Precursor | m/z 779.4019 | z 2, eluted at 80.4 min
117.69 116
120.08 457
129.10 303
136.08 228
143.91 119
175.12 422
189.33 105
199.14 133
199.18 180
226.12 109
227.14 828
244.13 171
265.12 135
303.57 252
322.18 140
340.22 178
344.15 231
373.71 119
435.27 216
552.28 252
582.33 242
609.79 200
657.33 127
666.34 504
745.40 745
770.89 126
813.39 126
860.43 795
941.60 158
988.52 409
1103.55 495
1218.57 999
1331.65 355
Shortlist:
  [+27.9949]-VVLDDKDYFLFR (85%)
Calculated mass: 1556.7875 Da | Precursor error: +1.1 ppm | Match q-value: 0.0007 | Order not fixed by the main ion series: V1-V2
Assigned peaks: y1 at 175.12, y2 at 322.18, y3 at 435.27, y4 at 582.33, y5 at 745.40, y6 at 860.43, y7 at 988.52, y8 at 1103.55, y8 2+ at 552.28, y9 at 1218.57, y9 2+ at 609.79, y10 at 1331.65, y10 2+ at 666.34, b2 at 227.14, b3 at 340.22, b7 at 813.39, y10-H2O 2+ at 657.33, a2 at 199.14, parent-NH3 2+ at 770.89, internal DK at 244.13, internal LDD at 344.15, F immonium at 120.08, Y immonium at 136.08

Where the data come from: The sample under study is from Bos taurus. Sample conditions: strain: German Holstein; material: kidney cortex and medulla; medium: total mixed ration, 15% crude protein. Cleaved with trypsin. The measurements were made on Q Exactive HF.